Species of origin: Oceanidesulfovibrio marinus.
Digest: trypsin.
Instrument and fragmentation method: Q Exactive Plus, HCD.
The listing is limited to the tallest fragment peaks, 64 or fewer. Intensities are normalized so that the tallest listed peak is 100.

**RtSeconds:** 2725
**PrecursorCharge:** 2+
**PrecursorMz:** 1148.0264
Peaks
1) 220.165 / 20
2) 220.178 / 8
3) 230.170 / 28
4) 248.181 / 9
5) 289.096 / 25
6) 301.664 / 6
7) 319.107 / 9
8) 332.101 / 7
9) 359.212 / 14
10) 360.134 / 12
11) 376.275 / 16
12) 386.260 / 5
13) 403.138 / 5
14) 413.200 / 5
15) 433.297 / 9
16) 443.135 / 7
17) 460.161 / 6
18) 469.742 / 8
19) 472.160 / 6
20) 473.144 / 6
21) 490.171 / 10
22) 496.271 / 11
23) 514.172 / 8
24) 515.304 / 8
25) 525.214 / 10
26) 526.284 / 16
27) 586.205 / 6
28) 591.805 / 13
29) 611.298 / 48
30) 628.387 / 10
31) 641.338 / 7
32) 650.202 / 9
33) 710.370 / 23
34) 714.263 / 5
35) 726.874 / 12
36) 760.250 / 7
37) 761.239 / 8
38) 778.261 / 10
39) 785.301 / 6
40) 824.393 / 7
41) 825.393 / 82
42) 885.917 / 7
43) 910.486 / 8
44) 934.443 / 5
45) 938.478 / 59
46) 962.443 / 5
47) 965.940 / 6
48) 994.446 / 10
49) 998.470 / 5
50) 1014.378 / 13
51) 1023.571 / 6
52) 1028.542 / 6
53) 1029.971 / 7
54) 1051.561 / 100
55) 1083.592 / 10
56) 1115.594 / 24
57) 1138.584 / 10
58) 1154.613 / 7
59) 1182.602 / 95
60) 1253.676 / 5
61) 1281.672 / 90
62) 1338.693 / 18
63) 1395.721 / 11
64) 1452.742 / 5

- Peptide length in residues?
  It has 20 residues.

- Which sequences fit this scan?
  (+229.16)-EHDVDILMVGGGM(+15.99)GNC(+57.02)GAAF (99%)

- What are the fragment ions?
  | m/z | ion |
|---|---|
| 525.214 | y5 |
| 1014.378 | y11 |
| 359.212 | b1 |
| 496.271 | b2 |
| 611.298 | b3 |
| 710.370 | b4 |
| 825.393 | b5 |
| 938.478 | b6 |
| 1051.561 | b7 |
| 1182.602 | b8 |
| 1281.672 | b9 |
| 1338.693 | b10 |
| 1395.721 | b11 |
| 1452.742 | b12 |
| 726.874 | b12++ |
| 885.917 | b15++ |
| 965.940 | b16++ |
| 994.446 | b17++ |
| 1029.971 | b18++ |
| 910.486 | a6 |
| 1023.571 | a7 |
| 1154.613 | a8 |
| 1253.676 | a9 |
| 289.096 | int C(+57.02)GA |
| 319.107 | int M(+15.99)GN |
| 332.101 | int GNC(+57.02) |
| 360.134 | int C(+57.02)GAA |
| 403.138 | int NC(+57.02)GA |
| 230.170 | whole tag |

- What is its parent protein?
  Adenylyl-sulfate reductase subunit alpha (DQK91_00230, A0A6P1ZPA3), residues 22 to 41.

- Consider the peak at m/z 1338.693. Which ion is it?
  m/z 1338.693 is b10: the first 10 residues (EHDVDILMVG), charge 1+.

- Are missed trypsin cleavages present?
  Missed cleavages: none.